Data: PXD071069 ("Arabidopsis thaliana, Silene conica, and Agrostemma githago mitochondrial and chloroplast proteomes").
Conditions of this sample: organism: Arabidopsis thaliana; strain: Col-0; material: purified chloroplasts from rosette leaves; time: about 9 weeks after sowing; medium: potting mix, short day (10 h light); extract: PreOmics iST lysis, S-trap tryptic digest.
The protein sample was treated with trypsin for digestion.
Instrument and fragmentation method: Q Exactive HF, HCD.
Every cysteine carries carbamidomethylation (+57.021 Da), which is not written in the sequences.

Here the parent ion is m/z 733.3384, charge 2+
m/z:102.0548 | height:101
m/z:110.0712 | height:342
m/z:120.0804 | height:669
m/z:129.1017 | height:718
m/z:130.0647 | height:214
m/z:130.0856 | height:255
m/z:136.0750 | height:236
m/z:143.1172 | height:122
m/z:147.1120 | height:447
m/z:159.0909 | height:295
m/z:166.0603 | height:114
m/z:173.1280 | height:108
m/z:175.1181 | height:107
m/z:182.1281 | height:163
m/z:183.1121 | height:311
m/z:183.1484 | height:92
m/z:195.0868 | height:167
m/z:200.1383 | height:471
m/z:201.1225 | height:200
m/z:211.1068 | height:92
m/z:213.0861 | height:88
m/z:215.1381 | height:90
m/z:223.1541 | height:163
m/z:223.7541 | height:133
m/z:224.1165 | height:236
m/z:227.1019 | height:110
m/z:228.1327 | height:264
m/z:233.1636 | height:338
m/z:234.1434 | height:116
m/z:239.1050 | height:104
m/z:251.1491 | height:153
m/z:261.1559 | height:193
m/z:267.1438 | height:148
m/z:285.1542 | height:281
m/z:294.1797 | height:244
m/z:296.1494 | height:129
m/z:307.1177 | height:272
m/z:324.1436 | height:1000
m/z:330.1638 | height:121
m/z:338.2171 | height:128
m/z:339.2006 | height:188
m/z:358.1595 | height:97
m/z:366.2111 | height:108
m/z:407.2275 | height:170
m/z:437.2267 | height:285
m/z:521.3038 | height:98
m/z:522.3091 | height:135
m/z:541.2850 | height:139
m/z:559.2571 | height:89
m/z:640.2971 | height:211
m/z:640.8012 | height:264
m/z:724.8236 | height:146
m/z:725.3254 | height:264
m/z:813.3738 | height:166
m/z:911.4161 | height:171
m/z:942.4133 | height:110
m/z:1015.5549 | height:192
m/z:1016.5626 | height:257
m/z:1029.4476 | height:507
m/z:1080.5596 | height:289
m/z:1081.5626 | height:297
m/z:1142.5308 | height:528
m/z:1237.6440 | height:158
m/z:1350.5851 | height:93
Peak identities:
102.0548 E immonium
110.0712 H immonium
120.0804 F immonium
129.1017 y1-H2O
130.0856 y1-NH3
147.1120 y1
159.0909 W immonium
294.1797 y2
296.1494 a2
324.1436 b2
330.1638 internal LSE
437.2267 b3
640.2971 y11++
640.8012 y11++ iso1
724.8236 prec-NH3++
813.3738 y7
942.4133 y8
1029.4476 y9
1142.5308 y10
Top candidate: WHLSEGGFEEFK
ID confidence: 99%
Elemental formula: C69H92N16O20 | Theoretical neutral mass: 1464.6674 Da | Error: -3.5 ppm | Share of listed intensity explained: 45% | Bonds covered: 7 of 11 | Order not shown by the fragments: G6-E10